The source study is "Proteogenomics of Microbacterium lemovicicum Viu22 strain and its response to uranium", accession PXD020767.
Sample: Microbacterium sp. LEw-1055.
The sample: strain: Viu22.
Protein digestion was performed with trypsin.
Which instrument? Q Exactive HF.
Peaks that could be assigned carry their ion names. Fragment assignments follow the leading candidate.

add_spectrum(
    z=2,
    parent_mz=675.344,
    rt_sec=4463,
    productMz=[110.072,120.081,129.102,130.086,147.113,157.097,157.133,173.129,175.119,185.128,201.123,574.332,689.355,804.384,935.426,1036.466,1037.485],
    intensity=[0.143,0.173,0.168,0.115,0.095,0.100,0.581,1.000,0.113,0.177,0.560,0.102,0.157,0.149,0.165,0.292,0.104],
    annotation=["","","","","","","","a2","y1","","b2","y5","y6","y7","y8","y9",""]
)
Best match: SLLTMDDAQLSR (prob. 90%)
Mods: none
Calculated mass: 1348.6657 Da
Matched intensity: 61%
Cleavages seen: 7 of 11
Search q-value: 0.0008
Precursor neutral mass: 1348.673 Da